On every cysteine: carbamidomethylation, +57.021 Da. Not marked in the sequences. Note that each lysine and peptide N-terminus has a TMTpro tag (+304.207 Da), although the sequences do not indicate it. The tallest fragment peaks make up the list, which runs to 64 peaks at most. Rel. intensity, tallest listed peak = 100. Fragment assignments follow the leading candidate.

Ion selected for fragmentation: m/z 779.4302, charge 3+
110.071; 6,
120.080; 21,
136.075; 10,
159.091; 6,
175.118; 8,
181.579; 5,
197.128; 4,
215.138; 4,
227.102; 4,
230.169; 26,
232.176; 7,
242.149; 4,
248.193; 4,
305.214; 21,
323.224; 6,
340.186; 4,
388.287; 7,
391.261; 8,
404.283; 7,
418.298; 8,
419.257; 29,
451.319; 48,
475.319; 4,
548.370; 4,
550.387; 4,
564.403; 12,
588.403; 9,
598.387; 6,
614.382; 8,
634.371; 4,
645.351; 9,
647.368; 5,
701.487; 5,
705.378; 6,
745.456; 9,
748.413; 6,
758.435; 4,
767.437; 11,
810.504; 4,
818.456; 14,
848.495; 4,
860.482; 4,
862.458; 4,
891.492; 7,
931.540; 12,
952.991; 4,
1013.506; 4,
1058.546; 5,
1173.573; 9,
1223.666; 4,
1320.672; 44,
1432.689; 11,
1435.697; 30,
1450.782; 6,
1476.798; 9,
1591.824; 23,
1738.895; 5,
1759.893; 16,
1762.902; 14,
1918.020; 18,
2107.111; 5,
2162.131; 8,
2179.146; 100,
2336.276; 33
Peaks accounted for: 451.319: y1, 2336.276: precursor, 419.257: b1, 1591.824: b11, 120.080: imm(F), 305.214: tag ion, 1918.020: y13, 645.351: b3, 1476.798: b10, 745.456: y3, 391.261: a1, 1450.782: y9, 598.387: y2, 1738.895: b12, 860.482: y4, 758.435: b4, 1223.666: y7, 340.186: int PEL
ID: NPELQNLLLDDFFK with a sodium ion in place of a proton (+21.982 Da) (unlocalised) (confidence 90%)
Protein's organism: Mus musculus
Neutral mass: 2335.269 Da

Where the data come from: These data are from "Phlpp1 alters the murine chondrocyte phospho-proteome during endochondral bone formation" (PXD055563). Species: Mus musculus. Proteins were proteolysed with trypsin. MS instrument: Orbitrap Fusion Lumos.